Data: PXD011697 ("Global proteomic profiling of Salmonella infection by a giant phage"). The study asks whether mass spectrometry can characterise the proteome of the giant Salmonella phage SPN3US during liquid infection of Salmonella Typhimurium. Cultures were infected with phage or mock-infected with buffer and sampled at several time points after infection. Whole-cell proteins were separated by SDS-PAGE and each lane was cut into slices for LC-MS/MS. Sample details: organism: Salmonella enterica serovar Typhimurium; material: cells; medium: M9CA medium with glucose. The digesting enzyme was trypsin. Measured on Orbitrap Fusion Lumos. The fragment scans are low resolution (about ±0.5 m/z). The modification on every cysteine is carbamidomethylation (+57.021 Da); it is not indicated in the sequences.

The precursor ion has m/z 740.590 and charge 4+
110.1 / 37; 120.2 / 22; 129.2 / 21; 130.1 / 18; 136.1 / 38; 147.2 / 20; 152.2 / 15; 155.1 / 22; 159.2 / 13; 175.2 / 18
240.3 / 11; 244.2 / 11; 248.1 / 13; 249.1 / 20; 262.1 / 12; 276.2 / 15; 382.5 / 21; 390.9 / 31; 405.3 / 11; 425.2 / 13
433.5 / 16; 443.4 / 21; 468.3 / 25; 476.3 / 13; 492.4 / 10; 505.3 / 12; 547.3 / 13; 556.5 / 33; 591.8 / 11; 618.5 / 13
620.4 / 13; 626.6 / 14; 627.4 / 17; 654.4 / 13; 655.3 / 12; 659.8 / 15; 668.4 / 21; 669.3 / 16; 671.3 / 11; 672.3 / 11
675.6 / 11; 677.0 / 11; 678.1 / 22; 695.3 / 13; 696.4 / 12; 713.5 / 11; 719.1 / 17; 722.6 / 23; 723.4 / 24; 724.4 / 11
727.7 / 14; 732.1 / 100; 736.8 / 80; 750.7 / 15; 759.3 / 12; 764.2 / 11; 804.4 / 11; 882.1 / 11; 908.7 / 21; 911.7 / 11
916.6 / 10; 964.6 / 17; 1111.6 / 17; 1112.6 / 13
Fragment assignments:
| m/z | ion |
|---|---|
| 110.1 | immonium H |
| 120.2 | immonium F |
| 129.2 | y1-H2O |
| 136.1 | immonium Y |
| 147.2 | y1 |
| 155.1 | b1 |
| 159.2 | immonium W |
| 248.1 | y2 |
| 433.5 | b8^2 |
| 443.4 | y8^2 |
| 505.3 | y5 |
| 556.5 | y10^2 |
| 620.4 | y6 |
| 654.4 | b6-NH3 |
| 671.3 | b6 |
| 722.6 | y13^2 |
| 911.7 | y16^2 |
| 964.6 | b17-H2O^2 |
| 1111.6 | y10 |
| 1112.6 | y10 iso1 |
Peptide call: [Delta:H(2)C(2)]-KGGSEWHGSWNTYFNAPEHKDEGATK
Estimated probability: 80%
Measured neutral mass: 2958.331 Da